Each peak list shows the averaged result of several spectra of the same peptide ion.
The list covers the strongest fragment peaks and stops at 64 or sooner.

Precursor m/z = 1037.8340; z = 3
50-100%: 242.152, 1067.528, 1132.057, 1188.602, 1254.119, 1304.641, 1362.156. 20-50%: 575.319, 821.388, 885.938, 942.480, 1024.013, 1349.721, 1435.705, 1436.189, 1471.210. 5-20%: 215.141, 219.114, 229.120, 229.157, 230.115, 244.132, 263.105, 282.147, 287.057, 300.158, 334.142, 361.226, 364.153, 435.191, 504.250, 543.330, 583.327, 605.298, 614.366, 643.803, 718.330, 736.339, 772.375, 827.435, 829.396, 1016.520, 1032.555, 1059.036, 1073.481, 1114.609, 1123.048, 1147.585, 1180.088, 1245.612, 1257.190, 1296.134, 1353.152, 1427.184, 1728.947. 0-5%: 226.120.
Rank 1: GIAFDTMLESYILNSVAGRHDMDSLAER
Confidence in the match: confident
Other contenders: none in contention
Formula: C133H211N37O45S2 | Theoretical neutral mass: 3110.4801 Da | Share of listed intensity explained: 74% | Bond coverage: 17 of 27 | Protein: DNA polymerase I (polA, P00582) | Protein positions: 437-464 | Species: Escherichia coli
Peak annotations:
1188.602	y21++
1132.057	y20++
1067.528	y19++
1362.156	y24++
242.152	b3+
1304.641	y23++
1254.119	y22++
575.319	y5+
1024.013	y18++
942.480	y17++
821.388	y7+
885.938	y16++
1471.210	y26++
334.142	internal AFD
829.396	y15++
1123.048	y20-H2O++
1353.152	y24-H2O++
219.114	internal AF
736.339	b7+
364.153	internal FDT
1180.088	y21-NH3++
772.375	y14++
1296.134	y23-NH3++
1427.184	y25-NH3++
1245.612	y22-NH3++
718.330	b7-H2O+
435.191	internal AFDT
1073.481	y9+
504.250	b5+
263.105	internal FD
605.298	b6+
643.803	y11++

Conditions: Sample: Escherichia coli. How were the ions fragmented? By HCD.